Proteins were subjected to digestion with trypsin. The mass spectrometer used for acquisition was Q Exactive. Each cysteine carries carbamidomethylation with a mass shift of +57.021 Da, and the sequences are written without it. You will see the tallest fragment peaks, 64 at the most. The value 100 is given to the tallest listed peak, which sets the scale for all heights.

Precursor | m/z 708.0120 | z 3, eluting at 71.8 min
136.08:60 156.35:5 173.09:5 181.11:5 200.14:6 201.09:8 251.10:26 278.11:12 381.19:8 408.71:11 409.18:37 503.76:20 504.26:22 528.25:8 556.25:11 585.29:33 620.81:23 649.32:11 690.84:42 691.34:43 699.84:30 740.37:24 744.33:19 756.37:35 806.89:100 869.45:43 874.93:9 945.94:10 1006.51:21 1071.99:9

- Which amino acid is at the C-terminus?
  The residue is threonine (T).

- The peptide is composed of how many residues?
  Residues: 19.

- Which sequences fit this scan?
  AEAHFSLIHYAGTVDYNIT
Chance of being right: 0.99
Runners-up: nothing close

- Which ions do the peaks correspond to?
  b15 2+ 806.89; imm. Y 136.08; b13-H2O 2+ iso1 691.34; b8 869.45; b13-H2O 2+ 690.84; b4 409.18; b7 756.37; b10 2+ 585.29; b13 2+ 699.84; y13 2+ 740.37; b11 2+ 620.81; b9 2+ iso1 504.26; b9 1006.51; b9 2+ 503.76; int(YN) 278.11; b12 2+ 649.32; b5 556.25; a4 381.19; a5 528.25; b2 201.09; a2 173.09

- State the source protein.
  Myosin-2 (Myh2, G3UW82), residues 576 to 594.

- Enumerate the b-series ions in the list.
  b2, b4, b5, b7, b8, b9, b10, b11, b12, b13 and b15.

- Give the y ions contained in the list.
  y13.